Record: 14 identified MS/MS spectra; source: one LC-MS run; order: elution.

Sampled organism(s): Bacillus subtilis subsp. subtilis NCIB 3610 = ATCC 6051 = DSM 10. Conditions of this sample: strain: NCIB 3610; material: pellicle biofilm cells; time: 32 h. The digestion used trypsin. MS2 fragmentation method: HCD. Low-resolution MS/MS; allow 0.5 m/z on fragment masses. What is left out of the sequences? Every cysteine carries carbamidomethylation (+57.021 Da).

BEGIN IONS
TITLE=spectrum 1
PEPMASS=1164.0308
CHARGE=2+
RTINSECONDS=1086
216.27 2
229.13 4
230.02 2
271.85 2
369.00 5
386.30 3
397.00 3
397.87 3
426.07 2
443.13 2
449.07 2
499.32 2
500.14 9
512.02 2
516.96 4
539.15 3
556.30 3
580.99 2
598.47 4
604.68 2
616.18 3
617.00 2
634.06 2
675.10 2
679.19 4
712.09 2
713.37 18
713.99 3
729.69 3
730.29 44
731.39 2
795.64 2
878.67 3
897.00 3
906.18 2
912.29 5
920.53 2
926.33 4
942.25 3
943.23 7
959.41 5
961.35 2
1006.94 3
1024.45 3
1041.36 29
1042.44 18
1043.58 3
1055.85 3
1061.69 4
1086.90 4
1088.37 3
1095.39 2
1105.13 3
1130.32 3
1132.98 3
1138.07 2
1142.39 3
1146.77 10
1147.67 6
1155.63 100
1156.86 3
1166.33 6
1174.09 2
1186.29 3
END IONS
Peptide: NVNNRDNVDNNVNDNVNNNR
Reliability: 99%
Other possibilities: none in contention
Assigned peaks:
- y6, 730.29
- b9, 1041.36
- b6, 713.37
- b9 iso1, 1042.44
- y4-NH3, 500.14
- y8, 959.41
- b8, 926.33
- b9-NH3, 1024.45
- y5, 616.18
- y6 iso1, 731.39

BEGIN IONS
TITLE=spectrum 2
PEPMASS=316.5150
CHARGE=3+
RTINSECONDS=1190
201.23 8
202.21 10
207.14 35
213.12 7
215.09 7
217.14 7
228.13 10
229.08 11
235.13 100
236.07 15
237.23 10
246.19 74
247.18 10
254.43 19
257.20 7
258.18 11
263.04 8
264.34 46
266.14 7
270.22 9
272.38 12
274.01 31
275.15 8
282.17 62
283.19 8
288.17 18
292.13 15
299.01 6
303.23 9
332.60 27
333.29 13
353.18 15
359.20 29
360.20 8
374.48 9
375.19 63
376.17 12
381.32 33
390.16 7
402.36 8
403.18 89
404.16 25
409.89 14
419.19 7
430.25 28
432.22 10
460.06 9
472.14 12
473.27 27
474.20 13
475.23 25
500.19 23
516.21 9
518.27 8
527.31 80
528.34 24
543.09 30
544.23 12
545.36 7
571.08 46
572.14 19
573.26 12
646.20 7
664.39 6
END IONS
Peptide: EGPHPAIVK
Reliability: 99%
Other possibilities: none in contention
Assigned peaks:
- y5, 527.31
- y2, 246.19
- y5^2+, 264.34
- y7^2+, 381.32
- y3, 359.20
- y4, 430.25
- y6^2+, 332.60
- y5 iso1, 528.34
- y8^2+, 409.89
- b5, 518.27
- y3 iso1, 360.20
- b3-H2O, 266.14
- y6, 664.39

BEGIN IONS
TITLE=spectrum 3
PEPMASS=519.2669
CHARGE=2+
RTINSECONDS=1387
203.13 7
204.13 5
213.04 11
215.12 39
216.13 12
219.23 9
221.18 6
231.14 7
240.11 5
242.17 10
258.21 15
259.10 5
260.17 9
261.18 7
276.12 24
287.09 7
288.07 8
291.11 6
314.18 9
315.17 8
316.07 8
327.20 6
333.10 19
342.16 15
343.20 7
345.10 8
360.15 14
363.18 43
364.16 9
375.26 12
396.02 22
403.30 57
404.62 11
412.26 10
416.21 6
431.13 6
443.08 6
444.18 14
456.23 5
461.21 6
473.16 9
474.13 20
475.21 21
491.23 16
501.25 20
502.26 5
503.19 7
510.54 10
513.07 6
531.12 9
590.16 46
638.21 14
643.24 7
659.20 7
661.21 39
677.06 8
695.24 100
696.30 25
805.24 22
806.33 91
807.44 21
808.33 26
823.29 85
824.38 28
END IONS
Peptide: TLQGFQSEK
Reliability: 99%
Other possibilities: none in contention
Assigned peaks:
- y6, 695.24
- y7-NH3, 806.33
- y7, 823.29
- y7-H2O^2+, 403.30
- y3, 363.18
- b2, 215.12
- y7 iso1, 824.38
- y6 iso1, 696.30
- y2, 276.12
- y7-NH3 iso1, 807.44
- y4, 491.23
- y5, 638.21
- y7^2+, 412.26
- y3 iso1, 364.16
- y4-H2O, 473.16
- y3-H2O, 345.10
- b3, 343.20

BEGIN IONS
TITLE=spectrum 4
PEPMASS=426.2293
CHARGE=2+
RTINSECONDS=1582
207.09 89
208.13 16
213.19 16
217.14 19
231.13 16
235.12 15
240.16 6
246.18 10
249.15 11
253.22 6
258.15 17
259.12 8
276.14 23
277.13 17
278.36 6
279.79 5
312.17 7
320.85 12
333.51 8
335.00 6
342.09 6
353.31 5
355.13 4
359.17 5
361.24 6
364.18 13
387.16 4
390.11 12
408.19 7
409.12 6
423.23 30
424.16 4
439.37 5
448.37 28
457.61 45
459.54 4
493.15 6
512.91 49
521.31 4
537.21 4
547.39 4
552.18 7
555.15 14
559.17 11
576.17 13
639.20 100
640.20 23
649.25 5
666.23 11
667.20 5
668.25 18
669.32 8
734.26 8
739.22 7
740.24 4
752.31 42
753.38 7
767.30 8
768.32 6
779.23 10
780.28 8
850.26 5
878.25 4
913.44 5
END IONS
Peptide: VLSEFEK
Reliability: 99%
Other possibilities: none in contention
Assigned peaks:
- y5, 639.20
- y6, 752.31
- y3, 423.23
- y5 iso1, 640.20
- y2, 276.14
- y2-H2O, 258.15
- b2, 213.19
- b5, 576.17
- y6-H2O, 734.26
- y6 iso1, 753.38
- y4, 552.18
- y3 iso1, 424.16

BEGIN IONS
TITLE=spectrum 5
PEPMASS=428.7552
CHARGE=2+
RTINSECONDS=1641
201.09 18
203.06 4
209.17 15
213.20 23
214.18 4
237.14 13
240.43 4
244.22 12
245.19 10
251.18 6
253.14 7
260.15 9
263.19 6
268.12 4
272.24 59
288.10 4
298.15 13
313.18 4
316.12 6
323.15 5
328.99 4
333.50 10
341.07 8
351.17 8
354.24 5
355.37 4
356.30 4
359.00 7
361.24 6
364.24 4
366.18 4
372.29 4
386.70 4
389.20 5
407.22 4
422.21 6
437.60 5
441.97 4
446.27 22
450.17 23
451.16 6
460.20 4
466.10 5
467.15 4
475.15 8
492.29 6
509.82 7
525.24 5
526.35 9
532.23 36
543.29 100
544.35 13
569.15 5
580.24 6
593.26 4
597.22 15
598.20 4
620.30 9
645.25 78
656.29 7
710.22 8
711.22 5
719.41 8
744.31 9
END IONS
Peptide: HVNVFLK
Reliability: 99%
Other possibilities: none in contention
Assigned peaks:
- b4, 450.17
- a2, 209.17
- b5, 597.22
- b2, 237.14
- y5, 620.30
- y2, 260.15
- y6, 719.41
- b6, 710.22
- b3, 351.17
- b4 iso1, 451.16
- b5-NH3, 580.24
- a4, 422.21
- y3-H2O, 389.20
- a3, 323.15
- y3, 407.22
- b5 iso1, 598.20

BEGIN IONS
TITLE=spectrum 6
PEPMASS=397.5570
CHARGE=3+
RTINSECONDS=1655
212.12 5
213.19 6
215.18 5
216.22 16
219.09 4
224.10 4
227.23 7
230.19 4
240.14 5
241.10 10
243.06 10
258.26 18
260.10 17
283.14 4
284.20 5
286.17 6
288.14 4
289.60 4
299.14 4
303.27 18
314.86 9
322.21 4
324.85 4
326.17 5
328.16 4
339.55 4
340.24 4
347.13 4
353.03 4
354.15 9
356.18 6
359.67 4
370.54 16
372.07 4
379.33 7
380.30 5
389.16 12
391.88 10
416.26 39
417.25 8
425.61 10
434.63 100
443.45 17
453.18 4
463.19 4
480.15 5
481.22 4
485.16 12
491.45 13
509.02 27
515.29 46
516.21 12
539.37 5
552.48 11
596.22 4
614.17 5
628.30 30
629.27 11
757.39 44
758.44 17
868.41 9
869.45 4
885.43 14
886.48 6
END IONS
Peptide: SSMQEIVIKR
Reliability: 99%
Other possibilities: none in contention
Assigned peaks:
- y4, 515.29
- y6, 757.39
- y3, 416.26
- y5, 628.30
- y8^2+ or b9^2+, 509.02
- y2, 303.27
- y4^2+, 258.26
- y7^2+, 443.45
- y6 iso1, 758.44
- y7, 885.43
- y4 iso1, 516.21
- y9^2+, 552.48
- y5 iso1, 629.27
- precursor-H2O^3+, 391.88
- y5^2+, 314.86
- y7-NH3, 868.41
- y3 iso1, 417.25
- y7 iso1, 886.48
- y2-NH3, 286.17
- b3-H2O, 288.14
- y7-NH3 iso1, 869.45

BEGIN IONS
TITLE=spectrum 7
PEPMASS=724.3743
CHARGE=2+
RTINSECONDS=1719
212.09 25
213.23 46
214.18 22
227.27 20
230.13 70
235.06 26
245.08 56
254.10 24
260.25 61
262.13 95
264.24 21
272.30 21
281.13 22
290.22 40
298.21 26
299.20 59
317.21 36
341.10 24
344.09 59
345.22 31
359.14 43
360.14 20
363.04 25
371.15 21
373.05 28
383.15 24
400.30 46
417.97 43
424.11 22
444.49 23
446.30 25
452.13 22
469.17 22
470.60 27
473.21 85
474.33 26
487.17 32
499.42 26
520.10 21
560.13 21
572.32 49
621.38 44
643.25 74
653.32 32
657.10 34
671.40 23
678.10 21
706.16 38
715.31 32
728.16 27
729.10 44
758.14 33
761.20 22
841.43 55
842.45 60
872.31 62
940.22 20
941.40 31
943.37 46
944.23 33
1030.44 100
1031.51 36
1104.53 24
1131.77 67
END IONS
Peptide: STQTSANDAVNVIK
Reliability: 99%
Other possibilities: none in contention
Assigned peaks:
- y10, 1030.44
- y4, 473.21
- y6, 643.25
- y11, 1131.77
- y8, 872.31
- y2, 260.25
- y5, 572.32
- y9, 943.37
- y3, 359.14
- b4, 417.97
- y10 iso1, 1031.51
- b3, 317.21
- y7, 758.14
- y9 iso1, 944.23
- b5-H2O, 487.17
- precursor-H2O^2+, 715.31
- y4 iso1, 474.33
- y3-H2O, 341.10

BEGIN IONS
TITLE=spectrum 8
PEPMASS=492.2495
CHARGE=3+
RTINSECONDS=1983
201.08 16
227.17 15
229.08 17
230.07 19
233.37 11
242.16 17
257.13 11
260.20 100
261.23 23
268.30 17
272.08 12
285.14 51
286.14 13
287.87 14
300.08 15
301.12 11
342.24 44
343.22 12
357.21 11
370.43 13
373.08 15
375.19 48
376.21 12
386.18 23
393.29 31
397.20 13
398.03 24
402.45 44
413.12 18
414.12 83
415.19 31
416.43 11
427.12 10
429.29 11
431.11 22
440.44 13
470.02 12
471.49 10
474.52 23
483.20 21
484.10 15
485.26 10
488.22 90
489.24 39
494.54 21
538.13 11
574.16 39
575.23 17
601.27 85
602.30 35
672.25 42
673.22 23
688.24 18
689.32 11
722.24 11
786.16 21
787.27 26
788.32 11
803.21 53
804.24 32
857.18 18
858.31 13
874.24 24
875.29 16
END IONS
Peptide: RQECNDALLDLK
Reliability: 99%
Other possibilities: none in contention
Assigned peaks:
- y2, 260.20
- y4, 488.22
- y5, 601.27
- b3, 414.12
- b6, 803.21
- b2, 285.14
- y3, 375.19
- b6^2+, 402.45
- y6, 672.25
- y4 iso1, 489.24
- b4, 574.16
- y5 iso1, 602.30
- b6 iso1, 804.24
- b3 iso1, 415.19
- b7, 874.24
- y6 iso1, 673.22
- b5, 688.24
- b4 iso1, 575.23
- b7 iso1, 875.29
- y3 iso1, 376.21
- a2, 257.13

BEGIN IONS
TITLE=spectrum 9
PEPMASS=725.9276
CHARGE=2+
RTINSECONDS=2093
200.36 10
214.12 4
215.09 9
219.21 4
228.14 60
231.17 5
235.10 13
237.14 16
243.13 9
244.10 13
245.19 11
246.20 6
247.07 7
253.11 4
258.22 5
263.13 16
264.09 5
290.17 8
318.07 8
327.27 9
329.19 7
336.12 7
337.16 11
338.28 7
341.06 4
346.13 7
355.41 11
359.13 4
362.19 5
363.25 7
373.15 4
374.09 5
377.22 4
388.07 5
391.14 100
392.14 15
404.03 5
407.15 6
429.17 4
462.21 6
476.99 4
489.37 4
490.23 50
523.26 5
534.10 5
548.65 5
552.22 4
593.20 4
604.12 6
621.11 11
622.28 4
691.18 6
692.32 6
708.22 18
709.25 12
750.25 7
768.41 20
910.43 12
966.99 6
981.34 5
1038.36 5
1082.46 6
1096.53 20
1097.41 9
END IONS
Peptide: KIIPACPPVLSQK
Reliability: 90%
Other possibilities: none in contention
Assigned peaks:
- b7^2+, 391.14
- y10, 1096.53
- y7, 768.41
- y8-H2O, 910.43
- b3, 355.41
- b3-H2O, 337.16
- y10 iso1, 1097.41
- a3, 327.27
- y3, 362.19
- b5, 523.26
- a2, 214.12

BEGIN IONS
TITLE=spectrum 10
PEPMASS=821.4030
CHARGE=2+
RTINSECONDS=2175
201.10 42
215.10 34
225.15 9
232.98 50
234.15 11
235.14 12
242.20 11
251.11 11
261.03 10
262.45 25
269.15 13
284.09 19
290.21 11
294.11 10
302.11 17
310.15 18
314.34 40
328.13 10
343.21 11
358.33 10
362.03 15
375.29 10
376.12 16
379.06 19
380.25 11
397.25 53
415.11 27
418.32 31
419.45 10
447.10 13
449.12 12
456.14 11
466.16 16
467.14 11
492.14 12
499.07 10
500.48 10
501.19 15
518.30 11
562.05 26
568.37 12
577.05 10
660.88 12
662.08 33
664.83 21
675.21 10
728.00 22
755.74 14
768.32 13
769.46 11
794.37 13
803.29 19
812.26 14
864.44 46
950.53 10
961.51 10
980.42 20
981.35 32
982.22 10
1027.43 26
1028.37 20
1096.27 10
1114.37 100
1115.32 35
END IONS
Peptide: SLLTLSYSDEDKDR
Reliability: 99%
Other possibilities: none in contention
Assigned peaks:
- y9, 1114.37
- b4-H2O, 397.25
- y7, 864.44
- b2, 201.10
- b3, 314.34
- y9 iso1, 1115.32
- y5, 662.08
- y3, 418.32
- b4, 415.11
- y8, 1027.43
- y11^2+, 664.83
- b9, 980.42
- y8 iso1, 1028.37
- precursor-H2O^2+, 812.26
- y2, 290.21
- y3 iso1, 419.45

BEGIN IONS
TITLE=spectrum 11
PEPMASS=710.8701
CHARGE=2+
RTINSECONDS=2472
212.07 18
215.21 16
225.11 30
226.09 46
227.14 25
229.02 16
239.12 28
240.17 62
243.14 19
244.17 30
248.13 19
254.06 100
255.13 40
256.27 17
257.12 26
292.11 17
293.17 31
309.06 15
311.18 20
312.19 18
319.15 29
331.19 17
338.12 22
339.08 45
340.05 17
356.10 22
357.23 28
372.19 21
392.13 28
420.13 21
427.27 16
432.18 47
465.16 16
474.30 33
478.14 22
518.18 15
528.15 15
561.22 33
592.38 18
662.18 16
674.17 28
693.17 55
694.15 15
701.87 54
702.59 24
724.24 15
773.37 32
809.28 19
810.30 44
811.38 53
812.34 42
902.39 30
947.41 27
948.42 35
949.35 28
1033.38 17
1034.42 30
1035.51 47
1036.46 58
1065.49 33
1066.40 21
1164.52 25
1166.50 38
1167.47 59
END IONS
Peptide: QQVYEVIELGDK
Reliability: 99%
Other possibilities: none in contention
Assigned peaks:
- precursor-H2O^2+, 701.87
- y4, 432.18
- b3-NH3, 339.08
- y5, 561.22
- y9, 1065.49
- y7, 773.37
- y8, 902.39
- y3, 319.15
- y6, 674.17
- b2-H2O, 239.12
- b2, 257.12
- y10, 1164.52
- b3, 356.10
- b3-H2O, 338.12
- y9 iso1, 1066.40
- a2, 229.02

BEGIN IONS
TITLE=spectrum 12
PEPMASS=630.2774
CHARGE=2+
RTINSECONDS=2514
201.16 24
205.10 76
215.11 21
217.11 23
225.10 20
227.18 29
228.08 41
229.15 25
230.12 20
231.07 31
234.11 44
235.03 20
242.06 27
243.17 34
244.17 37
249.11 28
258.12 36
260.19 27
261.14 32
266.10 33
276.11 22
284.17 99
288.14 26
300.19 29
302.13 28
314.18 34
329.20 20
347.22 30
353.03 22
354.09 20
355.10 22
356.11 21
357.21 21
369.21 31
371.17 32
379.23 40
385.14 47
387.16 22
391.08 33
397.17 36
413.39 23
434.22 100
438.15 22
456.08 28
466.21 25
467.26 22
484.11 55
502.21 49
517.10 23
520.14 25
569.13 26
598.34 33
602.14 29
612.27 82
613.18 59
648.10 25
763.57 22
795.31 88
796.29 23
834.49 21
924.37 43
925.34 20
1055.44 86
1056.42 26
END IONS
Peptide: GM[Oxidation]MEFQEMLK
Reliability: 98%
Other possibilities: none in contention
Assigned peaks:
- y6, 795.31
- y8, 1055.44
- b5, 612.27
- b2, 205.10
- y7, 924.37
- y3, 391.08
- y2-H2O, 242.06
- y2, 260.19
- y8 iso1, 1056.42
- y4, 520.14
- y5, 648.10
- y6 iso1, 796.29
- y7 iso1, 925.34

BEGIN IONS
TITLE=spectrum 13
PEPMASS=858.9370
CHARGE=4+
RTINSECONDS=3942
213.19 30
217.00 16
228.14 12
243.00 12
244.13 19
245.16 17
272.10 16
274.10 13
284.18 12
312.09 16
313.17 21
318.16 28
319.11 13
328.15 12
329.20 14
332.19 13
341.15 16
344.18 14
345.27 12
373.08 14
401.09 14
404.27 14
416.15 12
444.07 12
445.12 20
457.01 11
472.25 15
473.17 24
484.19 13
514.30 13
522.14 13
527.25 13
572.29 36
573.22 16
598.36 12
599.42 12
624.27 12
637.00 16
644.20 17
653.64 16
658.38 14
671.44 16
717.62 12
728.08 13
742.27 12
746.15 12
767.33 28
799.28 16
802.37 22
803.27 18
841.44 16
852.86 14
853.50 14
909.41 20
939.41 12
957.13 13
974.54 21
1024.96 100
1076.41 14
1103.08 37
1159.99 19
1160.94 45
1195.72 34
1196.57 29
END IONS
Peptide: AGACLVVAGLMADGVTEITGLEHIDRGYSSLEK
Reliability: 90%
Other possibilities: none in contention
Assigned peaks:
- y18^2+, 1024.96
- b6, 572.29
- y22^2+, 1195.72
- b5, 473.17
- y16^2+, 909.41
- y21^2+, 1159.99
- b7, 671.44
- b6 iso1, 573.22
- b8, 742.27
- y8, 939.41

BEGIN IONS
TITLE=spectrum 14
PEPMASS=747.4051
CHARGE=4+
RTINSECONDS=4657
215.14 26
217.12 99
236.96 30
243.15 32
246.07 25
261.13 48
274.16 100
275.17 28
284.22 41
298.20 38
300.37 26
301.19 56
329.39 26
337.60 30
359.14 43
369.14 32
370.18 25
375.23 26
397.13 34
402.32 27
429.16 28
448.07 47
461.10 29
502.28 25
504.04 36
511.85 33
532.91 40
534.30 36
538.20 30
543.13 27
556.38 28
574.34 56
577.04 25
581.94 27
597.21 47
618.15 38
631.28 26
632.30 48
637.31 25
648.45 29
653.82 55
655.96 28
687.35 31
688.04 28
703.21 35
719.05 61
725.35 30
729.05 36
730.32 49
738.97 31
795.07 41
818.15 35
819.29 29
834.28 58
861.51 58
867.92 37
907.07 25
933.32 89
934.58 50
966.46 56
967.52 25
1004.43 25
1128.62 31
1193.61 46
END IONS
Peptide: SEGIFAGAAIIKEGFSLLDENVQSILHK
Reliability: 90%
Other possibilities: none in contention
Assigned peaks:
- b3, 274.16
- b2, 217.12
- y5, 597.21
- y2, 284.22
- y22^3+, 795.07
- b5, 534.30
- y3, 397.13
- y6, 725.35
- y11^2+, 648.45
- a3, 246.07